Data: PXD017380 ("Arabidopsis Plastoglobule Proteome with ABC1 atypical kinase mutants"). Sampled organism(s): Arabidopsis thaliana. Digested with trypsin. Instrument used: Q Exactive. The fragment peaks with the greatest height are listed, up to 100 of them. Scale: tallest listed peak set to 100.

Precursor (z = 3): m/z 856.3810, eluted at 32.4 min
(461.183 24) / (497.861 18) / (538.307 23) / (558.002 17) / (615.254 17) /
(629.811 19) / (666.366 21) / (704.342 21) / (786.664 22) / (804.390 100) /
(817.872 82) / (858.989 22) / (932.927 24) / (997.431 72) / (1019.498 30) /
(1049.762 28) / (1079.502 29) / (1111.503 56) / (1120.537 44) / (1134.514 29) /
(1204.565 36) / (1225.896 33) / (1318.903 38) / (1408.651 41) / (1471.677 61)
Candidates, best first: {"AM(+15.99)QNLEETYGFM(+15.99)TSEHQYISR": 0.90}
Chemical formula: C109H163N29O39S2
Calculated monoisotopic mass: 2566.1104 Da
Precursor error: +4.2 ppm
Matched intensity: 42%
Backbone bonds with an ion: 9 of 20
Observed mass: 2566.121 Da
Residues whose order the peaks leave open: A1-N4, E7-T8, G10-M12, S14-H16, Y18-R21
Assignments: y13++ 817.87, y16++ 997.43, y12 1471.68, y9 1120.54, y8 1019.50, b4 461.18, y15++ 932.93, y4 538.31, y5 666.37